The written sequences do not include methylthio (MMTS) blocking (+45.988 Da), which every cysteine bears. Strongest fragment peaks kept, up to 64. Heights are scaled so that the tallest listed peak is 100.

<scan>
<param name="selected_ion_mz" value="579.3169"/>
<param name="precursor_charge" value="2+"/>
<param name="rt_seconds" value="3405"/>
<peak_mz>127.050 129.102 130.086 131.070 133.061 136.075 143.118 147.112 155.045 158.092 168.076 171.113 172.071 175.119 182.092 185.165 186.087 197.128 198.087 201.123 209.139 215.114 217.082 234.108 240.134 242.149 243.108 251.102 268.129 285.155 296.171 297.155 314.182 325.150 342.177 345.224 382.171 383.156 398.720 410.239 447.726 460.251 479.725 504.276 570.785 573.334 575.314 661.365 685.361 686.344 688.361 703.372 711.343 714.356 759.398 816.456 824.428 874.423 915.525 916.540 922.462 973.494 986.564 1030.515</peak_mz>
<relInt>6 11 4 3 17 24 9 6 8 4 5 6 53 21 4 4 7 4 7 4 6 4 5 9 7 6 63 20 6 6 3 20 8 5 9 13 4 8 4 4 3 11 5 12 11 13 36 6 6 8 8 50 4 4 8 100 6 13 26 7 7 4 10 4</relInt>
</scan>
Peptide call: GNAVLQASLER, probability 99%
Elemental formula: C48H84N16O17; Theoretical neutral mass: 1156.6200 Da; Error: -0.7 ppm; Backbone bonds with an ion: 7 of 10; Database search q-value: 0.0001; Protein's organism: Marchantia polymorpha; Residues whose order the peaks leave open: G1-N2, S8-E10
Ions assigned: 143.118 [internal-AV-CO]; 155.045 [b2-NH3]; 158.092 [y1-NH3]; 171.113 [internal-AV]; 172.071 [b2]; 175.119 [y1]; 186.087 [internal-NA]; 201.123 [internal-SL]; 215.114 [a3]; 242.149 [internal-LQ]; 243.108 [b3]; 285.155 [internal-NAV]; 314.182 [a4]; 325.150 [b4-NH3]; 342.177 [b4]; 504.276 [y4]; 575.314 [y5]; 685.361 [y6-H2O]; 686.344 [y6-NH3]; 703.372 [y6]; 816.456 [y7]; 915.525 [y8]; 986.564 [y9]

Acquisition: This one is from Marchantia polymorpha. Protease: trypsin. Instrument = Orbitrap Exploris 480; fragmentation = HCD.